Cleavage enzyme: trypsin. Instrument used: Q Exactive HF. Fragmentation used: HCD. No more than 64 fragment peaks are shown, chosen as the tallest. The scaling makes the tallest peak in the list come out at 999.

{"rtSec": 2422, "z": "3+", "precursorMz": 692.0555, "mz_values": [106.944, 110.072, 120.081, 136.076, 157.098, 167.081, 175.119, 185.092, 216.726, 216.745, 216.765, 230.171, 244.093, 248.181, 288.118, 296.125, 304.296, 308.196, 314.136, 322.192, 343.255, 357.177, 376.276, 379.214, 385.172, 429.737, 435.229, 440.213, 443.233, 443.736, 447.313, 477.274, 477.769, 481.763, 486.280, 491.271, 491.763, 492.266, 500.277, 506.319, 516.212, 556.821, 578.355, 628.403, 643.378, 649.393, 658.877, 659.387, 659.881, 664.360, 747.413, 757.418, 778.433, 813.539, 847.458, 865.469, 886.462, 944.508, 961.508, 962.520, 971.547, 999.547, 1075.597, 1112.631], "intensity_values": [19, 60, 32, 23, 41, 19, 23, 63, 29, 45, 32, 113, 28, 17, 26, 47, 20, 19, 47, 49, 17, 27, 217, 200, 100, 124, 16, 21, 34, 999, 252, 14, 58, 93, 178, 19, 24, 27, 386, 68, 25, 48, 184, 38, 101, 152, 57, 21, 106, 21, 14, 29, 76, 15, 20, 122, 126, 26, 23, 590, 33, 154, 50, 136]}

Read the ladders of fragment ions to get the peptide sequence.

For precursor m/z 692.0555 and charge 3+: neutral mass 2073.145 Da.

The y series goes from the C-terminus, and its starting value is water plus a proton (19.018):
y1 376.276: +357.258 = K(+229.16)
y2 447.313: +71.037 = A
y3 578.355: +131.042 = M
y4 649.393: +71.038 = A
y5 778.433: +129.040 = E
y6 865.469: +87.036 = S
y7 962.520: +97.051 = P
y8 1075.597: +113.077 = L/I
Remaining mass between the last y ion and MH+: 998.55 = an unresolved gap

b series, N-terminal residue first, counted from a proton (1.007):
b1 343.255: +342.248 = L/I with the terminal +229.16
b2 506.319: +163.064 = Y
b3 643.378: +137.059 = H
b4 757.418: +114.040 = N
b5 886.462: +129.044 = E
b6 999.547: +113.085 = L/I
b7 1112.631: +113.084 = L/I

So the match is [TMT6plex]-LYHNEIIPSEAMAK[TMT6plex], and its mass works out to 2073.133 Da. The steps do not tell L from I, so the letters chosen there are not shown by the ladders.

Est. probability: 0.99
Identified fragments: 376.28 (y1+), 447.31 (y2+), 578.36 (y3+), 649.39 (y4+), 778.43 (y5+), 865.47 (y6+), 962.52 (y7+), 481.76 (y7++), 1075.60 (y8+), 343.26 (b1+), 506.32 (b2+), 643.38 (b3+), 322.19 (b3++), 757.42 (b4+), 379.21 (b4++), 886.46 (b5+), 443.74 (b5++), 999.55 (b6+), 500.28 (b6++), 1112.63 (b7+), 556.82 (b7++), 847.46 (y6-H2O+), 944.51 (y7-H2O+), 491.27 (b6-H2O++), 491.76 (b6-NH3++), 971.55 (a6+), 157.10 (internal PS-CO), 167.08 (internal PS-H2O), 185.09 (internal PS), 244.09 (internal NE), 288.12 (internal SEA), 296.13 (internal PSE-H2O), 314.14 (internal PSE), 357.18 (internal NEI), 385.17 (internal PSEA), 516.21 (internal PSEAM), 110.07 (immonium H), 136.08 (immonium Y), 230.17 (whole tag), 492.27 (b6-NH3++ isotope)